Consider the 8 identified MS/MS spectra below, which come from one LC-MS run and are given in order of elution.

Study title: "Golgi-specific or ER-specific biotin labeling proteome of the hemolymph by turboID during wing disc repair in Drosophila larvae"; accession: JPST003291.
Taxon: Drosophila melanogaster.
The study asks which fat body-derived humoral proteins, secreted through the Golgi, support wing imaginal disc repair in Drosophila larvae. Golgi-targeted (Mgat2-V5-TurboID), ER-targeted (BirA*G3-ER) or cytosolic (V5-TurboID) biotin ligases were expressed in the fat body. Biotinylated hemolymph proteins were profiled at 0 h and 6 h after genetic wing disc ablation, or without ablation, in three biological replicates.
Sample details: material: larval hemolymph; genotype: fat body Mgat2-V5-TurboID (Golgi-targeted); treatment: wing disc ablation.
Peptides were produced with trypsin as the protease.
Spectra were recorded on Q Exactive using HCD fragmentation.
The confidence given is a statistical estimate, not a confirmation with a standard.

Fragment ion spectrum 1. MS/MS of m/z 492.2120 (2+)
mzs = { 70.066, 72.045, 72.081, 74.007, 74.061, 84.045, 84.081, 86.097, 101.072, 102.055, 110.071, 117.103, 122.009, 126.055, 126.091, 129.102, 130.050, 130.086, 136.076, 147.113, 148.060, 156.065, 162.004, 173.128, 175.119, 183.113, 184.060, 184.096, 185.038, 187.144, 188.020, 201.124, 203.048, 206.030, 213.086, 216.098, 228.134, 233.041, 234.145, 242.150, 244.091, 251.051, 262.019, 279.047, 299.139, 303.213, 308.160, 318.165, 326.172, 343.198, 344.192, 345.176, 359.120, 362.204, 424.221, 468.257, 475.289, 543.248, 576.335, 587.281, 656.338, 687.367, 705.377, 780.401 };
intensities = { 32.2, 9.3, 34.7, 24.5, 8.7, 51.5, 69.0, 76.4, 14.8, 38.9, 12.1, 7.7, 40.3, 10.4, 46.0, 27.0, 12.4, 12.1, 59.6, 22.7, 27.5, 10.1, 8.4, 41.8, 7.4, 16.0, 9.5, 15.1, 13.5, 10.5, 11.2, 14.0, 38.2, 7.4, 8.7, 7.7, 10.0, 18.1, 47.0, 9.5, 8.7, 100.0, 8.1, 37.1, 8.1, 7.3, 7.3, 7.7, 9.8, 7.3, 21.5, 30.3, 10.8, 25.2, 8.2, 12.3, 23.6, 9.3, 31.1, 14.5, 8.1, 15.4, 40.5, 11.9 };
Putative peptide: C[+45.9877]EETLQSK
Certainty: highly likely, 90%
Ion assignments: immonium T 74.061 | immonium E-H2O 84.045 | immonium K-NH3 84.081 | immonium L/I 86.097 | immonium Q 101.072 | immonium E 102.055 | a1 122.009 | y1-H2O 129.102 | y1-NH3 130.086 | y1 147.113 | y2 234.145 | a2 251.051 | b2 279.047 | internal-TLQ 343.198 | y3-H2O 344.192 | y3-NH3 345.176 | y3 362.204 | y4 475.289 | y5 576.335 | y6-H2O 687.367 | y6 705.377

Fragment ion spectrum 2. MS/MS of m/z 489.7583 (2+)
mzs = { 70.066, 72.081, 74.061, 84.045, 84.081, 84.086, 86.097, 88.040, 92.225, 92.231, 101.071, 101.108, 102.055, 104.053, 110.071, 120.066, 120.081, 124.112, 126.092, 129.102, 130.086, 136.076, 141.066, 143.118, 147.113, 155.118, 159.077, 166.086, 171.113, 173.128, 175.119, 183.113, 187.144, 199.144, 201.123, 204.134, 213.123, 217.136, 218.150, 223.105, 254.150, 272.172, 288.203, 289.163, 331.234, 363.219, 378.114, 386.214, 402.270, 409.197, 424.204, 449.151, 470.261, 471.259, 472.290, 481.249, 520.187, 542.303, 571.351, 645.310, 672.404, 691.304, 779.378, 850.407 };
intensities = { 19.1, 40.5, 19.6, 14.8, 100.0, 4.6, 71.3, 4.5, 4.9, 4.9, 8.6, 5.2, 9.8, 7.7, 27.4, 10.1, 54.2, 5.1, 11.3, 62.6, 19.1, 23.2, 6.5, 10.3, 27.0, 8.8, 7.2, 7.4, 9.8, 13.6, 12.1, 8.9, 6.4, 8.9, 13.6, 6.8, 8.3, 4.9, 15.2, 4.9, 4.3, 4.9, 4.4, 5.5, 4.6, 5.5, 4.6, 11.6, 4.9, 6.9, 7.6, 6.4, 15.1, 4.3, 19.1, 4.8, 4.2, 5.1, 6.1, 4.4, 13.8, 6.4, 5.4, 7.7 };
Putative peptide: KAC[+45.9877]DIALAK
Certainty: highly likely, 90%
Ion assignments: immonium K-NH3 84.081 | immonium L/I 86.097 | immonium D 88.040 | a1 101.108 | y1-H2O 129.102 | y1-NH3 130.086 | y1 147.113 | b2-NH3 183.113 | y2-NH3 201.123 | y2 218.150 | y3 331.234 | internal-C[+45.9877]DI 378.114 | y4 402.270 | internal-AC[+45.9877]DI 449.151 | precursor-NH3 2+ 481.249 | y7 779.378 | y8 850.407

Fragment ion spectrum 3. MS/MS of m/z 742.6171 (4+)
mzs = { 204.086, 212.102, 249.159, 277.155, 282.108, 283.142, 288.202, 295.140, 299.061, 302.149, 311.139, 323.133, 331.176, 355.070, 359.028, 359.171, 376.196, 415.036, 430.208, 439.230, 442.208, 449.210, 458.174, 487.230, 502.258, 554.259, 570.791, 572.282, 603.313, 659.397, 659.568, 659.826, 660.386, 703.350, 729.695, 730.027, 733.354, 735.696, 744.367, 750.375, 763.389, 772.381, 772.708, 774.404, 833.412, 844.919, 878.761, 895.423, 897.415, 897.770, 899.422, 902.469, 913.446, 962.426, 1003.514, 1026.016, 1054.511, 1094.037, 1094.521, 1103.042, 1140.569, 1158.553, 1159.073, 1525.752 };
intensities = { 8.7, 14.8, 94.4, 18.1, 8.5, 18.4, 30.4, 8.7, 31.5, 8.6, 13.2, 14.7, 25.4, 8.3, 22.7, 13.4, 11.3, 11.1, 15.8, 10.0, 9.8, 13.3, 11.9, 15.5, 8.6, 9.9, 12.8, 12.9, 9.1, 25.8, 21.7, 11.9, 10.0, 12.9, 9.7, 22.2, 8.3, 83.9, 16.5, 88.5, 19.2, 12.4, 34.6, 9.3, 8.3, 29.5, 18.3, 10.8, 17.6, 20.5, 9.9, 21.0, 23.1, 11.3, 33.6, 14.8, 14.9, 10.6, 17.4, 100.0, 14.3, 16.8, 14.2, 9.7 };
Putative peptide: YLGPGFQPGPQHYGQSLHTQDKNEIR
Certainty: almost certain, 99%
Ion assignments: internal-GPG 212.102 | a2 249.159 | b2 277.155 | y2 288.202 | internal-PGF 302.149 | internal-GPGF 359.171 | internal-PGFQ 430.208 | internal-SLHT 439.230 | y8 2+ 502.258 | y9 2+ 570.791 | y18 3+ 703.350 | y19 3+ 735.696 | y6 774.404 | y14 2+ 844.919 | y23 3+ 878.761 | y24 3+ 897.770 | y7 902.469 | y15 2+ 913.446 | y8 1003.514 | y17 2+ 1026.016 | y18 2+ 1054.511 | y19-H2O 2+ 1094.037 | y19-NH3 2+ 1094.521 | y19 2+ 1103.042 | y9 1140.569 | y20-NH3 2+ 1158.553 | y13 1525.752

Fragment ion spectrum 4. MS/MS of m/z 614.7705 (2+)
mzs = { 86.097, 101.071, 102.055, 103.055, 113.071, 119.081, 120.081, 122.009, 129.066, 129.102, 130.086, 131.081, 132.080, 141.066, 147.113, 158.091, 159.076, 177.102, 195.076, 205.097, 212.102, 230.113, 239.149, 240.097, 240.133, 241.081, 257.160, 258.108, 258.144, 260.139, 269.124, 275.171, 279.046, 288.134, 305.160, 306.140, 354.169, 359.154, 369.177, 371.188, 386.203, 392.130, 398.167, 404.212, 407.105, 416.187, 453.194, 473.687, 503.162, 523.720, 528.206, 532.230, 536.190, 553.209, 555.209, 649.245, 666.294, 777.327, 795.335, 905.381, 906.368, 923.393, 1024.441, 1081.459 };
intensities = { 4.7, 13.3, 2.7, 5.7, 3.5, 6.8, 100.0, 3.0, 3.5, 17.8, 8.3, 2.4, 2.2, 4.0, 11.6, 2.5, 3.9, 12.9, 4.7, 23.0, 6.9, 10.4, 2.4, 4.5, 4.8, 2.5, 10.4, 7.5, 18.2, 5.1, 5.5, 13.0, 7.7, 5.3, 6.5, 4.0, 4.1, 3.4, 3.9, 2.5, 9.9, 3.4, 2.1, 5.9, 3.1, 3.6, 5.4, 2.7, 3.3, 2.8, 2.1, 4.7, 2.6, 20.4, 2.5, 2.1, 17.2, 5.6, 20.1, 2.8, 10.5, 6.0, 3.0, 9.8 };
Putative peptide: FGTQELC[+45.9877]EQK
Certainty: highly likely, 90%
Ion assignments: immonium L/I 86.097 | immonium Q 101.071 | immonium E 102.055 | immonium F 120.081 | y1-H2O 129.102 | y1-NH3 130.086 | internal-GT-CO 131.081 | internal-GT-H2O 141.066 | y1 147.113 | internal-GT 159.076 | a2 177.102 | b2 205.097 | internal-TQ-H2O 212.102 | internal-TQ 230.113 | internal-QE-H2O 240.097 | y2-H2O 257.160 | internal-QE 258.108 | y2-NH3 258.144 | y2 275.171 | internal-C[+45.9877]E 279.046 | b3-H2O 288.134 | internal-TQE 359.154 | internal-QEL 371.188 | y3-H2O 386.203 | internal-ELC[+45.9877] 392.130 | y6 2+ 398.167 | y3 404.212 | internal-C[+45.9877]EQ 407.105 | b4-H2O 416.187 | y7-H2O 2+ 453.194 | y9-H2O 2+ 532.230 | y4 553.209 | y5 666.294 | y6-H2O 777.327 | y6 795.335 | y7-H2O 905.381 | y7-NH3 906.368 | y7 923.393 | y8 1024.441 | y9 1081.459

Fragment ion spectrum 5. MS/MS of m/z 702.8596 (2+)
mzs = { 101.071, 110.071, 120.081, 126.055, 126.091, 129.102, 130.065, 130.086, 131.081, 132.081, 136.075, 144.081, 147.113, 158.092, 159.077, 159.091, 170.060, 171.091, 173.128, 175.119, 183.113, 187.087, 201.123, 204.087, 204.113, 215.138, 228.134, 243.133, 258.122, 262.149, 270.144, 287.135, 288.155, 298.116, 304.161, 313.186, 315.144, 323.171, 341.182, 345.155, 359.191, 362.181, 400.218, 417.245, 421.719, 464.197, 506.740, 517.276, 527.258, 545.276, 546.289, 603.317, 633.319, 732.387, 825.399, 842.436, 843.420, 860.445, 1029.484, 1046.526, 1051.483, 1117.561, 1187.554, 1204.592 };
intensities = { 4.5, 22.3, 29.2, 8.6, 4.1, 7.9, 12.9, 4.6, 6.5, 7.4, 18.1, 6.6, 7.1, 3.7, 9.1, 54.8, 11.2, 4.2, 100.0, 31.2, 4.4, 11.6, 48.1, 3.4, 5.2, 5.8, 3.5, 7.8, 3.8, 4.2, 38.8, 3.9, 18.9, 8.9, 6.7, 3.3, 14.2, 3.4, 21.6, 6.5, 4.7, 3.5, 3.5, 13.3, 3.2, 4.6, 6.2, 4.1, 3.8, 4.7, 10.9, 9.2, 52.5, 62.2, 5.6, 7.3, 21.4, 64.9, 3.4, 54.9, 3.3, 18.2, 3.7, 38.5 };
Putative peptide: SLSAWQVSELER
Certainty: almost certain, 99%
Ion assignments: immonium Q 101.071 | internal-SA-CO 131.081 | y1-NH3 158.092 | internal-SA 159.077 | immonium W 159.091 | a2 173.128 | y1 175.119 | b2-H2O 183.113 | b2 201.123 | internal-EL-CO 215.138 | internal-QV 228.134 | internal-EL 243.133 | internal-AW 258.122 | b3-H2O 270.144 | y2-NH3 287.135 | b3 288.155 | y2 304.161 | internal-WQ 315.144 | b4-H2O 341.182 | internal-SAW 345.155 | b4 359.191 | y3-NH3 400.218 | y3 417.245 | y7-H2O 2+ 421.719 | a5 517.276 | b5-H2O 527.258 | b5 545.276 | y4 546.289 | y5 633.319 | y6 732.387 | y7-H2O 842.436 | y7-NH3 843.420 | y7 860.445 | y8 1046.526 | y9 1117.561 | y10 1204.592

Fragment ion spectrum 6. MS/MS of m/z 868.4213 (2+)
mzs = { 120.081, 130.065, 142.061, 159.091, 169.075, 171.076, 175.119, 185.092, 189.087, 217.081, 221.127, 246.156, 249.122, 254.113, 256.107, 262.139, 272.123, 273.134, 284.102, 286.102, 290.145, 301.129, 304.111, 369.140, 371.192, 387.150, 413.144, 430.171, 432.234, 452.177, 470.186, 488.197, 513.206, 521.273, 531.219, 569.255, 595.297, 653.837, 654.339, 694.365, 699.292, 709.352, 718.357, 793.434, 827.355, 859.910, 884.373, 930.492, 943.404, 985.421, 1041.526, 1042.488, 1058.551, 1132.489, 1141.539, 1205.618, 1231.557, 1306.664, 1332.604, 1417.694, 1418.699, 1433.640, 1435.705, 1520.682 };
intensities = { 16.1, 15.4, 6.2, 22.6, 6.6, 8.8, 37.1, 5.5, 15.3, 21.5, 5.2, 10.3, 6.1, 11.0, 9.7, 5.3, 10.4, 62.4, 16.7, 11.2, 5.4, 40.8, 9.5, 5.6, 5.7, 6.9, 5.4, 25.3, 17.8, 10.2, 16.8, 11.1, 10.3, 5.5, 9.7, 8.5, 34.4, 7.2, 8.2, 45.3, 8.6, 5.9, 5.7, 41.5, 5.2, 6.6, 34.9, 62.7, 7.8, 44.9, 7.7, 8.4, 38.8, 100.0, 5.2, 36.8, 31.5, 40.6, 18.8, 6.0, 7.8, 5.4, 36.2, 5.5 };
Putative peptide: NWETFQHVVYWAR
Certainty: almost certain, 99%
Ion assignments: immonium F 120.081 | immonium W 159.091 | y1 175.119 | internal-TF-CO 221.127 | y2 246.156 | internal-TF 249.122 | a2 273.134 | b2-NH3 284.102 | b2 301.129 | b3-NH3 413.144 | b3 430.171 | y3 432.234 | b4-H2O 513.206 | b4 531.219 | y4 595.297 | y10 2+ 653.837 | y10 2+ 13C 654.339 | y5 694.365 | y11-H2O 2+ 709.352 | y11 2+ 718.357 | y6 793.434 | precursor-NH3 2+ 859.910 | y7 930.492 | b7 943.404 | y8-NH3 1041.526 | y8 1058.551 | b9 1141.539 | y9 1205.618 | y10 1306.664 | y11-H2O 1417.694 | y11-H2O 13C 1418.699 | y11 1435.705

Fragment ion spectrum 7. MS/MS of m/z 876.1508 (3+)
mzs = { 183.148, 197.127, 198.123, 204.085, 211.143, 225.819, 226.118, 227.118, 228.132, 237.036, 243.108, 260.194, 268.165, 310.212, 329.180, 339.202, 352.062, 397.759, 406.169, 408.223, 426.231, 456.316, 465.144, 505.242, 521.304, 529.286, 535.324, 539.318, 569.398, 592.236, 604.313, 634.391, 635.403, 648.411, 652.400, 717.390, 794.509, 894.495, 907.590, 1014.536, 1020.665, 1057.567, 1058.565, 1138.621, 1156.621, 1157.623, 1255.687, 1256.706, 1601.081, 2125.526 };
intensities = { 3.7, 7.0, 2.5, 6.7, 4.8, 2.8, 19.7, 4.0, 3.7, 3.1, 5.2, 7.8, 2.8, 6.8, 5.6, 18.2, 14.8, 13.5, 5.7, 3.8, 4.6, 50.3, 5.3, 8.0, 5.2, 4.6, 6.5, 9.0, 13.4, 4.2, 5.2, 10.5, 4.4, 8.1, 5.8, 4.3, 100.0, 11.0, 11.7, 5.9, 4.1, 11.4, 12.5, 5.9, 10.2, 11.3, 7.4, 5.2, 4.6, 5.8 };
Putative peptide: IGGTPIIGGQYVVSC[+45.9877]DLIPQLPVIK
Certainty: highly likely, 90%
Ion assignments: internal-PI-CO 183.148 | internal-PV 197.127 | internal-PQ-CO 198.123 | internal-PI 211.143 | internal-PQ 226.118 | b3 228.132 | internal-SC[+45.9877] 237.036 | internal-GGQ 243.108 | y2 260.194 | internal-LPV 310.212 | b4 329.180 | internal-IPQ 339.202 | internal-SC[+45.9877]D 352.062 | y7 2+ 397.759 | internal-GGQY 406.169 | b5-H2O 408.223 | b5 426.231 | y4 456.316 | internal-SC[+45.9877]DL 465.144 | b6-H2O 521.304 | internal-PQLPV 535.324 | b6 539.318 | y5 569.398 | b7-H2O 634.391 | b7 652.400 | y7 794.509 | b10 894.495 | y8 907.590 | y9 1020.665 | b11 1057.567 | b11 13C 1058.565 | b12-H2O 1138.621 | b12 1156.621 | b12 13C 1157.623 | b13 1255.687

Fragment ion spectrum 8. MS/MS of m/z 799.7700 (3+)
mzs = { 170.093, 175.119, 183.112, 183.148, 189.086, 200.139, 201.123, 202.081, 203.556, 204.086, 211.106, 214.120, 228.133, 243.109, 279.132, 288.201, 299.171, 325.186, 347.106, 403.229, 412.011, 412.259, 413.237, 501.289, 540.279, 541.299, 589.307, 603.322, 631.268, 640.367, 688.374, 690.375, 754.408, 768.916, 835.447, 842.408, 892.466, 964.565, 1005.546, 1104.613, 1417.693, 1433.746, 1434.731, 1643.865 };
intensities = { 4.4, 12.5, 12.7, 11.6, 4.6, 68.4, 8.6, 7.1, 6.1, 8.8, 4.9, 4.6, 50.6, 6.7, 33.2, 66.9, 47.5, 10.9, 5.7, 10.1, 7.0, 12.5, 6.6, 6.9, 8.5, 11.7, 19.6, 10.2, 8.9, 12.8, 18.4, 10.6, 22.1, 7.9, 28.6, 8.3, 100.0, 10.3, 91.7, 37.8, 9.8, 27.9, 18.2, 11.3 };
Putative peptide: NIAIEVNPISNQVLGFVWDLR
Certainty: almost certain, 99%
Ion assignments: y1 175.119 | internal-IS-H2O 183.112 | a2 200.139 | internal-IS 201.123 | internal-SN 202.081 | b2-NH3 211.106 | internal-VN 214.120 | b2 228.133 | internal-NQ 243.109 | y2 288.201 | b3 299.171 | internal-NPI 325.186 | y3 403.229 | b4 412.259 | internal-AIEV 413.237 | internal-PISNQ 540.279 | b5 541.299 | y4 589.307 | b6 640.367 | y5 688.374 | b7 754.408 | y6 835.447 | y7 892.466 | y8 1005.546 | y9 1104.613 | y12 1433.746 | y14 1643.865